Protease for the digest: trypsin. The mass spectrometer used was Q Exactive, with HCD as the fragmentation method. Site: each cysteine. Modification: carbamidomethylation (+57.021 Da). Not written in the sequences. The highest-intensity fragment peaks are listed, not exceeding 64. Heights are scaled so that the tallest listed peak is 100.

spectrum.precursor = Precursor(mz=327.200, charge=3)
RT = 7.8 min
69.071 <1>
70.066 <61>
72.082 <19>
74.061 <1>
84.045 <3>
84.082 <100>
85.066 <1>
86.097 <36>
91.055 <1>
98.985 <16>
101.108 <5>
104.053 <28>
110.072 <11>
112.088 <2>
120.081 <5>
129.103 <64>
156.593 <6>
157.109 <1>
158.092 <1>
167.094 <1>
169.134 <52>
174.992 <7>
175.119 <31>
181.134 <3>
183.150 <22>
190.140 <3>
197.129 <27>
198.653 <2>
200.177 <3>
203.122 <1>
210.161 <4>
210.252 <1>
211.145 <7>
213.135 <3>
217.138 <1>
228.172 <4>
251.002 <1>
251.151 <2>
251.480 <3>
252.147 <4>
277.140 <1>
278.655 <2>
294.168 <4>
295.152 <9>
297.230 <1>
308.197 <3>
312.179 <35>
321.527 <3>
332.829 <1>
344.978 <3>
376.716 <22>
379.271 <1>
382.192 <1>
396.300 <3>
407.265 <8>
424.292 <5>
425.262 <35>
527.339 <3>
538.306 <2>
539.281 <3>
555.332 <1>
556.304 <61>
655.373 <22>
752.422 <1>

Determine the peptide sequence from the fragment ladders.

In neutral form, the 3+ precursor at m/z 327.200 has a mass of 978.578 Da.

With water plus a proton (19.018) as the starting point, the y ladder from the C-terminus reads:
y1 175.119: +156.101 = R
y2 312.179: +137.060 = H
y3 425.262: +113.083 = L/I
y4 556.304: +131.042 = M
y5 655.373: +99.069 = V
y6 752.422: +97.049 = P
From: last y ion; to: whole peptide (MH+); difference: 227.16 = tentatively K + V, order unknown

Beginning at a proton (1.007), read the b ions from the N-terminus:
b2 228.172: +227.165 = tentatively K + V, order unknown
b4 424.292: +196.120 = tentatively P + V, order unknown
b5 555.332: +131.040 = M
What is left from the last b ion to MH+ less water: 406.24 = a stretch that the mass alone does not identify

That gives [gap 227.165]PVMLHR; these steps do not settle the rest. L stands for leucine or isoleucine, which have the same mass.

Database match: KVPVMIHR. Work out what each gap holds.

227.165 Da is KV, whose residues add up to 227.163.
The whole peptide comes to 978.580 Da, against 978.578 measured.

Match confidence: very high
Matched peaks: 175.119 (y1 +R); 312.179 (y2 +H); 156.593 (y2++); 425.262 (y3 +I); 213.135 (y3++); 556.304 (y4 +M); 278.655 (y4++); 655.373 (y5 +V); 752.422 (y6 +P); 376.716 (y6++); 251.480 (y6+++); 228.172 (b2 +KV); 424.292 (b4 +PV); 555.332 (b5 +M); 157.109 (y1-H2O); 158.092 (y1-NH3); 294.168 (y2-H2O); 295.152 (y2-NH3); 539.281 (y4-NH3); 210.161 (b2-H2O); 211.145 (b2-NH3); 308.197 (b3-NH3); 407.265 (b4-NH3); 538.306 (b5-NH3); 101.108 (a1); 200.177 (a2); 297.230 (a3); 396.300 (a4); 527.339 (a5); 321.527 (parent-NH3+++); 169.134 (VP-CO internal); 197.129 (VP internal); 251.151 (IH internal); 382.192 (MIH internal); 70.066 (imm. P); 72.082 (imm. V); 84.082 (imm. K-NH3); 86.097 (imm. L/I); 104.053 (imm. M); 110.072 (imm. H); 112.088 (imm. R-NH3)